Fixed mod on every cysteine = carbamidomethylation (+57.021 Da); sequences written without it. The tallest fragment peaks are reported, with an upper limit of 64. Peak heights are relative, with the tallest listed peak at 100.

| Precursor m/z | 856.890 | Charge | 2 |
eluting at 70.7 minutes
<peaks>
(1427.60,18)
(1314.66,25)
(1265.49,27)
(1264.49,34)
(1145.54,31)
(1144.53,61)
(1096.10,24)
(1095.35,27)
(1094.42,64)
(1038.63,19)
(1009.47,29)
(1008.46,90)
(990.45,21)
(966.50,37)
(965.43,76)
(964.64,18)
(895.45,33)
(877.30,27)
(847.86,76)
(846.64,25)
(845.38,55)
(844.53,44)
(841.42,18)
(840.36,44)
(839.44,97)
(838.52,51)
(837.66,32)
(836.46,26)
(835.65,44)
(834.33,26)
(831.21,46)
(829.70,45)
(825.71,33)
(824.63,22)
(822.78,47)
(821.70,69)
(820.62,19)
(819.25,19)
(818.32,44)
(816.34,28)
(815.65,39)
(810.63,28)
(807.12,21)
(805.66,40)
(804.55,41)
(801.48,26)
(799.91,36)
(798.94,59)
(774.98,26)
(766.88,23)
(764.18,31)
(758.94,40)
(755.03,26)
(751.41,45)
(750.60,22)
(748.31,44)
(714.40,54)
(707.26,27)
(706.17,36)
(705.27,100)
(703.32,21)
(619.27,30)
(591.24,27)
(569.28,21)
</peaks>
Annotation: 591.24 (y5), 705.27 (y6), 818.32 (y7), 965.43 (y8), 1094.42 (y9), 1264.49 (y11), 1427.60 (y12), 714.40 (y12++), 619.27 (b6), 748.31 (b7), 895.45 (b8), 1008.46 (b9), 877.30 (b8-H2O), 990.45 (b9-H2O), 847.86 (p-H2O++), 706.17 (y6 M+1), 819.25 (y7 M+1), 966.50 (y8 M+1), 1009.47 (b9 M+1), 1095.35 (y9 M+1), 1265.49 (y11 M+1)
First choice: DAVYGLEFINEDDGR, 0.99
Modifications: none
Molecular formula: C74H109N19O28
Theoretical neutral mass: 1711.7689 Da
Intensity explained: 38%
Cleavages seen: 7 of 14
Measured neutral mass: 1711.765 Da
Order taken from the database: D1-V3, G5-L6, E11-R15

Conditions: Protease: trypsin. Spectra were acquired by CID fragmentation. The fragment scans are low resolution (about ±0.5 m/z).